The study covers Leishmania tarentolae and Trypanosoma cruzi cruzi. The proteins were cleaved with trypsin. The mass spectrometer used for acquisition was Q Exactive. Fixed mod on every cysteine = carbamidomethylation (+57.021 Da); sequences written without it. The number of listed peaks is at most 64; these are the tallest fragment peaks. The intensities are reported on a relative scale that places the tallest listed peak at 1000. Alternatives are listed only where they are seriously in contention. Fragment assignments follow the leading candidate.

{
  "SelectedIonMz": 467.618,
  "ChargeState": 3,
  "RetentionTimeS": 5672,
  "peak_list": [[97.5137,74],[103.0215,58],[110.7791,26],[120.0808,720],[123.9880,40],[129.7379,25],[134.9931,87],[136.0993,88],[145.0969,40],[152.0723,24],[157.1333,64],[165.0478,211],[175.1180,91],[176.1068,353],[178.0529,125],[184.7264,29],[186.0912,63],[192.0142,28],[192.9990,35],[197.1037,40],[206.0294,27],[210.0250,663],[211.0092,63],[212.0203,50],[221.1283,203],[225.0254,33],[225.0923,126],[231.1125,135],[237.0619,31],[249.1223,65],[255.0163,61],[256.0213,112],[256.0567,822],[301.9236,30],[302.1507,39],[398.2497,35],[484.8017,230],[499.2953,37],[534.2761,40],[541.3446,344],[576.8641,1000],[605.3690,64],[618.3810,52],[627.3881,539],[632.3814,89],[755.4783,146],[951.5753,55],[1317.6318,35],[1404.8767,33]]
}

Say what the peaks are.
ion	m/z
y(1)	175.1180
y(7)	755.4783
y(9)^2	484.8017
y(10)^2	541.3446
y(11)^2	576.8641
y(12)^2	627.3881
b(2)	249.1223
y(12)-H2O^2	618.3810
b(2)-H2O	231.1125
b(3)-H2O	302.1507
b(9)-H2O	951.5753
a(2)	221.1283
AIGR internal	398.2497
immonium F	120.0808

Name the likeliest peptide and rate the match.
FTAIGRPLLTGVR
Estimated confidence: firm, 99%
Competing matches: none

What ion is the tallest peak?
m/z 576.8641 is due to y(11)^2, that is, the last 11 residues (AIGRPLLTGVR), charge 2+.

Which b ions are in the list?
b2.

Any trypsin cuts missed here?
There are none.

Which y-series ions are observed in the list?
y1, y7, y9, y10, y11 and y12.